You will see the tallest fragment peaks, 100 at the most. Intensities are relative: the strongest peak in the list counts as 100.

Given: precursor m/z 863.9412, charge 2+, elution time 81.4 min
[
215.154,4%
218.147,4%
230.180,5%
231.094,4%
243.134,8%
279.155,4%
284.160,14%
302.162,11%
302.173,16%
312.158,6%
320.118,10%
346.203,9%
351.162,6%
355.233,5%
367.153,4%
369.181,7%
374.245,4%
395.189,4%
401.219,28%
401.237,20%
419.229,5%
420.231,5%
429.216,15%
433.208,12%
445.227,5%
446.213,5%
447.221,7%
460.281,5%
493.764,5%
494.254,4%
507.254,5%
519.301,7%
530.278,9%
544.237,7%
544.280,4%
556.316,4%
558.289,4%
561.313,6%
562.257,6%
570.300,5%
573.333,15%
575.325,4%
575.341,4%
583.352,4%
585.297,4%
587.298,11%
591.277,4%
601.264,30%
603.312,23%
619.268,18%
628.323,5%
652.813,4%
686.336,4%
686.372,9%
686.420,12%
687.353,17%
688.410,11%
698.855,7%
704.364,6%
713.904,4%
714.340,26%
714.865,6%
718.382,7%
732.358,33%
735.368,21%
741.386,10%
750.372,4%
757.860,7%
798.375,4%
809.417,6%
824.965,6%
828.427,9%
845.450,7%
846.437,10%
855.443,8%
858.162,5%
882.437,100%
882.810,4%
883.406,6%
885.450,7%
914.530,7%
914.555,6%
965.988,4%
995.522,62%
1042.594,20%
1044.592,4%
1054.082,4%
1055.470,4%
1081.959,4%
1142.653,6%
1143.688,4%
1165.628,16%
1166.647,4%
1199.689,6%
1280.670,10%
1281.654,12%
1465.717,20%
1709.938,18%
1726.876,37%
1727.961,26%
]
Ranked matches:
  ELGFDGLIFTDGLAMK (near certain)
Molecular formula: C79H123N17O24S
Monoisotopic mass: 1725.8648 Da
Explained intensity: 42%
Source protein: beta-N-acetylhexosaminidase (SAMN05444388_102381, A0A1M5J4G6)
Taxon: Flavobacterium johnsoniae
Fragment annotation: b2 (243.134), int LIF (374.245), a4 (419.229), b4-H2O (429.216), y8-NH3 2+ (433.208), b4 (447.221), y5 (519.301), b5-H2O (544.237), b5 (562.257), a6 (591.277), b6-H2O (601.264), b6 (619.268), a7 (704.364), b7-H2O (714.340), b7 (732.358), y7 (735.368), b8 (845.450), parent-NH3 2+ (855.443), y8 (882.437), y9 (995.522), y11 (1165.628), y12 (1280.670), parent (1726.876)
Further peaks fit a co-eluting peptide: TSLVEGVENILNLQAK, 2+, precursor 864.48. Ions: b3 (302.173), b4 (401.237), y5 (573.333), b7 (686.372), y6 (686.420), y9 (1042.594)

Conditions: In terms of species, the sample is from Flavobacterium johnsoniae. Proteins were proteolysed with trypsin. Instrument for these spectra: timsTOF Pro.